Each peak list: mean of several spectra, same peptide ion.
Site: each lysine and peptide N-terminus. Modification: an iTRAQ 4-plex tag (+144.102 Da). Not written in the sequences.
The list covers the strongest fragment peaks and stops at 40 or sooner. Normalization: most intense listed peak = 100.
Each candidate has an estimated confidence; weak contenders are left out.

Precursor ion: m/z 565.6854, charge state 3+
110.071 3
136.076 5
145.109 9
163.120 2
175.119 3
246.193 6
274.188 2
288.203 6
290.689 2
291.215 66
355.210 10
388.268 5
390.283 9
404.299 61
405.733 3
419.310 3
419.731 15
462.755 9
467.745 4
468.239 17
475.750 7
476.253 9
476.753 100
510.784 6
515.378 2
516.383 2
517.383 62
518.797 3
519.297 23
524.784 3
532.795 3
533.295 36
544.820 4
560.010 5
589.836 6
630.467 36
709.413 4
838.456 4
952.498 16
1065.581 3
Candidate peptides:
1) KYEENIILLK: near certain
Modified residues: only the fixed ones | Elemental formula: C71[13C]9H135N16[15N]3O20 | Theoretical neutral mass: 1694.0344 Da | Share of listed intensity explained: 81% | Stretches of unproven order: K1-Y2
Ion assignments: {"291.22": "y1", "404.30": "y2", "517.38": "y3", "630.47": "y4", "290.69": "b2²⁺", "709.41": "b3", "355.21": "b3²⁺", "838.46": "b4", "419.73": "b4²⁺", "952.50": "b5", "476.75": "b5²⁺", "1065.58": "b6", "533.30": "b6²⁺", "589.84": "b7²⁺", "274.19": "y1-NH3", "467.75": "b5-H2O²⁺", "468.24": "b5-NH3²⁺", "524.78": "b6-NH3²⁺", "560.01": "p-NH3³⁺", "136.08": "immonium Y", "145.11": "whole tag"}

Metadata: The sample under study is from Plasmodium falciparum. For these spectra the fragmentation method was HCD.